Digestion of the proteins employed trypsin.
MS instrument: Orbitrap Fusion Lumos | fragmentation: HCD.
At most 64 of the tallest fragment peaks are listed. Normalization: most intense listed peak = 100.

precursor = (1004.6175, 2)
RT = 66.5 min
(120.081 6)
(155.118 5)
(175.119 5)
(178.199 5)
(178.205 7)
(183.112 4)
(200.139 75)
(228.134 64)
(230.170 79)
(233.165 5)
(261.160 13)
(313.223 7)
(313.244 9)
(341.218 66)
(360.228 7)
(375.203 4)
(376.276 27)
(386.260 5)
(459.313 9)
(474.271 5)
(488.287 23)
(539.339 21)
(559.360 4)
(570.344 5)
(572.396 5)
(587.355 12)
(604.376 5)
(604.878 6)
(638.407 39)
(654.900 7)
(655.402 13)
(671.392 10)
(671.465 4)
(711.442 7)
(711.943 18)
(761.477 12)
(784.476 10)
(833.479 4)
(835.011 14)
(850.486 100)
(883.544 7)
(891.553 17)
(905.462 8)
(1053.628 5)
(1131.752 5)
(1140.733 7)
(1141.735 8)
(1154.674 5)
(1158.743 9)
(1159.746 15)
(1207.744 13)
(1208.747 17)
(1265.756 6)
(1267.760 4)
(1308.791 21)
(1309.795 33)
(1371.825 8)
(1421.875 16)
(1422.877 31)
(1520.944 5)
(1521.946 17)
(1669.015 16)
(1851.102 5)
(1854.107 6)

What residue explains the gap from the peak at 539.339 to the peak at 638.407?
The spacing of 99.068 matches valine (V), whose residue mass is 99.068.

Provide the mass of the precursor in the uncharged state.
2007.220 Da = 2 × (m/z − 1.00728).

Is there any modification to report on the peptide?
Yes. Mods: a TMT 6/10/11-plex tag on K8 and a TMT 6/10/11-plex tag on K13.

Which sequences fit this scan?
NILFVITK(tmt)PDVYK(tmt), confident, 99%

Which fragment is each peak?
imm F = 120.081 | a2 = 200.139 | b2 = 228.134 | tag ion = 230.170 | internal LF-CO = 233.165 | internal LF = 261.160 | a3 = 313.223 | b3 = 341.218 | internal LFV = 360.228 | y1 = 376.276 | internal TK(tmt) = 459.313 | b4 = 488.287 | y2 = 539.339 | a5 = 559.360 | internal K(tmt)PD = 570.344 | internal ITK(tmt) = 572.396 | b5 = 587.355 | y6++ = 604.376 | y6++ isotope = 604.878 | y3 = 638.407 | y7++ = 654.900 | internal TK(tmt)PD = 671.392 | internal VITK(tmt) = 671.465 | y8++ = 711.442 | y5 = 850.486 | b8-H2O = 1140.733 | b8-H2O isotope = 1141.735 | b8 = 1158.743 | y6 = 1207.744 | y6 isotope = 1208.747 | y7 = 1308.791 | y7 isotope = 1309.795 | y8 = 1421.875 | y9 = 1520.944

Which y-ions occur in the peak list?
y1, y2, y3, y5, y6, y7, y8 and y9.